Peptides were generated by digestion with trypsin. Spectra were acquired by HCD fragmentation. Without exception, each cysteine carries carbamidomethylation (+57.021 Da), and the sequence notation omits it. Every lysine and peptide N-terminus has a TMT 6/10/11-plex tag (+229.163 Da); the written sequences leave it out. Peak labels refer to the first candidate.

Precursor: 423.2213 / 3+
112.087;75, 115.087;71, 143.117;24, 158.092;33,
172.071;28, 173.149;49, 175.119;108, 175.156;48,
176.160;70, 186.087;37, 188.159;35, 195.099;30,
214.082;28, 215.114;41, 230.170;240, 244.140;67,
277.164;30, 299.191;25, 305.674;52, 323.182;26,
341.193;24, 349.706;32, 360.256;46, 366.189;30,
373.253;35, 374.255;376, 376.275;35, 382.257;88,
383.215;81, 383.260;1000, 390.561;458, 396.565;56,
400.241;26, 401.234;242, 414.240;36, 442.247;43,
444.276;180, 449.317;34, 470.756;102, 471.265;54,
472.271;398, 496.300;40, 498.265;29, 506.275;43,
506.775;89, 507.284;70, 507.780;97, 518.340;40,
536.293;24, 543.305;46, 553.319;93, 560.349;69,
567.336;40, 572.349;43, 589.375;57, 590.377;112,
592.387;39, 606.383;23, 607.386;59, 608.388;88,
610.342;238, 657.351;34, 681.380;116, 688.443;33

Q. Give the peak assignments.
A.
175.119: y1
401.234: b3
472.271: b4
543.305: b5
657.351: b7
158.092: y1-NH3
244.140: y2-H3PO4
400.241: y3-H3PO4
349.706: y7-H3PO4 2+
442.247: y10-H3PO4 2+
444.276: a4
390.561: precursor-H3PO4 3+
186.087: internal GGA
112.087: imm R-NH3
230.170: tag ion

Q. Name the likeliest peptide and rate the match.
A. GGGAAGGLRS(+79.97)R
Match probability: 0.99

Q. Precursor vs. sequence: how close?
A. Since the calculated m/z is 423.2205, the error works out to +1.9 ppm.

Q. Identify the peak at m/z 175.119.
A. The ion observed at m/z 175.119 is y1. It represents the last residue (R), charge 1+.